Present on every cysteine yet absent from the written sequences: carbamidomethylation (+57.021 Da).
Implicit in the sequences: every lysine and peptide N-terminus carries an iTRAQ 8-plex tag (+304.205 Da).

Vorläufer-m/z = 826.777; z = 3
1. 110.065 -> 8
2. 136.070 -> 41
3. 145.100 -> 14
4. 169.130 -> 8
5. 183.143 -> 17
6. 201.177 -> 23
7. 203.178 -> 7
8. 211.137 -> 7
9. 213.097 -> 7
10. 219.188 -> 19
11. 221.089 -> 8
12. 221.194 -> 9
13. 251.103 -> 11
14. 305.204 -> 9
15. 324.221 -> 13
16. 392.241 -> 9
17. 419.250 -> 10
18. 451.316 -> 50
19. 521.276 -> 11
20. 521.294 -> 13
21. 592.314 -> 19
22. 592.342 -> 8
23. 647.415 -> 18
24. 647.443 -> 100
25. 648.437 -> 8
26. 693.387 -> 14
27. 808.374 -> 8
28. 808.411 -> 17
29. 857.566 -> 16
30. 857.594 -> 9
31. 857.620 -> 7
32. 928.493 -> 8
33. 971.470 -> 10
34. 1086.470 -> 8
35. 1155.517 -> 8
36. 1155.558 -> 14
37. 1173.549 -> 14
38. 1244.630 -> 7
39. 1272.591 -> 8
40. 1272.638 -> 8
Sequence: SEATN(deam)YDSVYGEPIPVK
Confidence: fairly confident, 95%
Next best: none
Elemental formula: C97[13C]14H172N24[15N]2O37
Theoretical neutral mass: 2477.2787 Da
Matched intensity: 46%
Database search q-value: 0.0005
Order not shown by the fragments: T4-N5, S8-V9, Y10-E12, P13-I14, P15-V16
Fragment assignments:
1. 110.065 -> 8 "?"
2. 136.070 -> 41 "?"
3. 145.100 -> 14 "?"
4. 169.130 -> 8 "?"
5. 183.143 -> 17 "?"
6. 201.177 -> 23 "?"
7. 203.178 -> 7 "?"
8. 211.137 -> 7 "?"
9. 213.097 -> 7 "?"
10. 219.188 -> 19 "?"
11. 221.089 -> 8 "internal-YG"
12. 221.194 -> 9 "?"
13. 251.103 -> 11 "?"
14. 305.204 -> 9 "?"
15. 324.221 -> 13 "y3(2+)"
16. 392.241 -> 9 "b1"
17. 419.250 -> 10 "?"
18. 451.316 -> 50 "y1"
19. 521.276 -> 11 "?"
20. 521.294 -> 13 "b2"
21. 592.314 -> 19 "b3"
22. 592.342 -> 8 "?"
23. 647.415 -> 18 "?"
24. 647.443 -> 100 "y3"
25. 648.437 -> 8 "?"
26. 693.387 -> 14 "?"
27. 808.374 -> 8 "?"
28. 808.411 -> 17 "b5"
29. 857.566 -> 16 "y5"
30. 857.594 -> 9 "?"
31. 857.620 -> 7 "?"
32. 928.493 -> 8 "?"
33. 971.470 -> 10 "b6"
34. 1086.470 -> 8 "b7"
35. 1155.517 -> 8 "b8-H2O"
36. 1155.558 -> 14 "?"
37. 1173.549 -> 14 "?"
38. 1244.630 -> 7 "?"
39. 1272.591 -> 8 "b9"
40. 1272.638 -> 8 "?"

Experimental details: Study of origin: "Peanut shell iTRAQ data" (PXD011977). organism=Arachis hypogaea. The sample: run type: fraction series; material: shell; extract: high-pH reversed-phase peptide fraction; itraq channels: mixed treatment conditions. Cleavage enzyme: trypsin. MS/MS acquired on TripleTOF 5600.